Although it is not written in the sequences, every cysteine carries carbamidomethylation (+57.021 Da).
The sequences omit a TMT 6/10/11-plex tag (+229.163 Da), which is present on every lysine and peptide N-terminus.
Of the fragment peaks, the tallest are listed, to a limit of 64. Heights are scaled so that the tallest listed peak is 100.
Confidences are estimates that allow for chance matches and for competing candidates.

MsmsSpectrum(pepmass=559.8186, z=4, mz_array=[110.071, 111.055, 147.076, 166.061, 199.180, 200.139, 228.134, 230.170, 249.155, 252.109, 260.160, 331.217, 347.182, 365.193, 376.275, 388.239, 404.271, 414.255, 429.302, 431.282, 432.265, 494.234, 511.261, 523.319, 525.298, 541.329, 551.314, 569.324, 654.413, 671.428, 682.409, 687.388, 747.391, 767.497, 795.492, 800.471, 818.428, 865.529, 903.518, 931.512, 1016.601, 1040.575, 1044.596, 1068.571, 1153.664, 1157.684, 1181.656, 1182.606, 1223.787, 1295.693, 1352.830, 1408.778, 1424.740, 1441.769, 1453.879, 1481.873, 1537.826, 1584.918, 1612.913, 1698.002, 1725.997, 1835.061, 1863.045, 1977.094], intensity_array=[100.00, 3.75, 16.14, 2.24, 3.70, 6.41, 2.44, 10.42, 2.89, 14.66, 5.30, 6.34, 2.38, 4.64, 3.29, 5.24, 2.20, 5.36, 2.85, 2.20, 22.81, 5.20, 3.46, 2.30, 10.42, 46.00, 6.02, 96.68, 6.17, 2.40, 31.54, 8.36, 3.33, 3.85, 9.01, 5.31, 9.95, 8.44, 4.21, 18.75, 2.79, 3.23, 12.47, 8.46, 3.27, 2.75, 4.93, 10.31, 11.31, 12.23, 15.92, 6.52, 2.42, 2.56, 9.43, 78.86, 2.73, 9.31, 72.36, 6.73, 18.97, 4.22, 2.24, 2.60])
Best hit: TTHLIAKEEMIHNLQ
Chance of being right: 99%
Lower-ranked matches: nothing close
Modifications: only the fixed ones | Formula: C93[13C]8H168N24[15N]2O28S | Calculated mass: 2235.2451 Da | Mass error: +0.1 ppm | Bonds covered: 13 of 14
Fragment assignments:
  147.08 y1
  260.16 y2
  511.26 y4
  1441.77 y10
  331.22 b1
  432.27 b2
  569.32 b3
  682.41 b4
  795.49 b5
  1223.79 b7
  1352.83 b8
  1481.87 b9
  1612.91 b10
  1726.00 b11
  1863.05 b12
  1977.09 b13
  494.23 y4-NH3
  1424.74 y10-NH3
  1537.83 y11-NH3
  414.26 b2-H2O
  551.31 b3-H2O
  404.27 a2
  541.33 a3
  654.41 a4
  767.50 a5
  1453.88 a9
  1584.92 a10
  1698.00 a11
  1835.06 a12
  200.14 NL-CO internal
  228.13 NL internal
  252.11 HN internal
  365.19 IHN internal
  429.30 AK internal
  671.43 IAKE internal
  687.39 AKEE internal
  747.39 KEEM internal
  110.07 immonium H
  230.17 tag ion

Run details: Source species: Homo sapiens. Sample conditions: material: esophageal biopsy; multiplexed: Barrett's esophagus, paired adjacent normal and non-Barrett's control biopsies. The digesting enzyme was trypsin. The experiment used Q Exactive HF-X as its mass spectrometer. The peak lists were processed by MaxQuant, which moves fragments of known charge to their 1+ m/z.